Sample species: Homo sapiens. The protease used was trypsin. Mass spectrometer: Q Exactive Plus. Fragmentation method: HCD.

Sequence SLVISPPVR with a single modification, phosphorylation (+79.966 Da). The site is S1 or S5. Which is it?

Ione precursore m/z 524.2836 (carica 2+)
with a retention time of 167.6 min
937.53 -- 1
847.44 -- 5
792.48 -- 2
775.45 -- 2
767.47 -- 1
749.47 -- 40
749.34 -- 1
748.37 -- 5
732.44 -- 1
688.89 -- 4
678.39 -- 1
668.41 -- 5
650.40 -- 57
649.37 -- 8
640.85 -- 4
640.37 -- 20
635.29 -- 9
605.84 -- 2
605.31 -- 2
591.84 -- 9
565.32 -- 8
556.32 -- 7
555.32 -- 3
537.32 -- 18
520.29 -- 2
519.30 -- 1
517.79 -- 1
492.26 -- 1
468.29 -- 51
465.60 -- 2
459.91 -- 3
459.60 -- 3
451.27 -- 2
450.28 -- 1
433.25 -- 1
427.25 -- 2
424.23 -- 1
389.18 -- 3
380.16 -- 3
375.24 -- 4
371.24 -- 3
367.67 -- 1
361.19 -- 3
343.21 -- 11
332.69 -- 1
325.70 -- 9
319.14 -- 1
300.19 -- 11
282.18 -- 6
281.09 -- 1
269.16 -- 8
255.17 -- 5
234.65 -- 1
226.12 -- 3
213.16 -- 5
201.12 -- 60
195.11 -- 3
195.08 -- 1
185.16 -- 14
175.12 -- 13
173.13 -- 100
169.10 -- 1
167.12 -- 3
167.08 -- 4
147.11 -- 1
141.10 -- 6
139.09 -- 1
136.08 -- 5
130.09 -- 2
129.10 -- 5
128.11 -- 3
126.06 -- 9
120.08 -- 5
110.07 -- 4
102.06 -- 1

b2+ at 201.12, b3+ at 300.19 and y5+ at 635.29 will fit S5 but will not fit S1. The modification resides on S5; written in full, SLVIS(ph)PPVR.

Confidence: 99%
Interpreted peaks: [(173.13, "a2+"), (201.12, "b2+"), (650.40, "y6-H3PO4+"), (468.29, "y4+"), (749.47, "y7-H3PO4+"), (537.32, "y5-H3PO4+"), (185.16, "internal-LV-CO"), (175.12, "y1+"), (300.19, "b3+"), (325.70, "y6-H3PO4++"), (635.29, "y5+"), (269.16, "y5-H3PO4++"), (282.18, "b3-H2O+"), (847.44, "y7+"), (213.16, "internal-LV"), (748.37, "y6+"), (375.24, "y7-H3PO4++"), (380.16, "internal-VIS(ph)"), (195.11, "internal-PP"), (371.24, "y3+"), (167.12, "internal-PP-CO"), (451.27, "y4-NH3+"), (281.09, "internal-IS(ph)"), (234.65, "y4++"), (450.28, "y4-H2O+"), (424.23, "y7++")]